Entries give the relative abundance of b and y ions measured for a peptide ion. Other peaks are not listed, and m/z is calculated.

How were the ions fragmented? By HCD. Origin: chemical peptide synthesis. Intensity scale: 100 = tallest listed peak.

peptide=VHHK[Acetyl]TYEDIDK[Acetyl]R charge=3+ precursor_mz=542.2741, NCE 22
175.119	2	y1
237.135	2	b2
287.171	8	y4²⁺
323.177	21	b5²⁺
344.685	6	y5²⁺
345.224	34	y2
374.194	3	b3
404.709	38	b6²⁺
409.206	6	y6²⁺
460.251	61	y3
469.230	100	b7²⁺
490.738	22	y7²⁺
526.743	87	b8²⁺
541.262	6	y8²⁺
544.299	9	b4
573.336	30	y4
583.285	34	b9²⁺
626.314	3	y9²⁺
640.799	34	b10²⁺
645.347	17	b5
688.362	79	y5
694.844	11	y10²⁺
725.852	2	b11²⁺
763.373	10	y11²⁺
808.410	9	b6
817.405	42	y6
937.453	6	b7
980.468	14	y7
1052.480	14	b8

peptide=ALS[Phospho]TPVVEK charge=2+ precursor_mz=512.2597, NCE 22
147.113	8	y1
185.128	45	b2
276.155	10	y2
286.176	1	y5²⁺
352.127	10	b3
375.224	7	y3
474.292	2	y4
476.741	17	y8²⁺
571.345	39	y5
649.296	3	b6
672.393	19	y6
839.391	100	y7

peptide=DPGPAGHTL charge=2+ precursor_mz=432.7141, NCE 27
132.102	12	y1
213.087	60	b2
233.150	19	y2
270.108	36	b3
298.164	49	y6²⁺
316.643	6	b7²⁺
326.674	30	y7²⁺
367.161	18	b4
370.208	9	y3
375.201	57	y8²⁺
427.230	20	y4
438.198	3	b5
498.267	32	y5
595.320	67	y6
632.279	6	b7
652.341	100	y7

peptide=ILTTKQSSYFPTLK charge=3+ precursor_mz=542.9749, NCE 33
147.113	19	y1
227.175	39	b2
229.652	4	y4²⁺
260.197	18	y2
303.186	2	y5²⁺
328.223	2	b3
361.245	9	y3
458.297	100	y4
557.366	1	b5
599.827	50	y10²⁺
605.366	32	y5
650.351	18	y11²⁺
685.424	2	b6
700.875	75	y12²⁺
757.417	35	y13²⁺
768.429	22	y6
772.456	1	b7
855.461	22	y7
859.488	3	b8
942.493	57	y8
1070.552	47	y9
1198.647	11	y10
1299.694	2	y11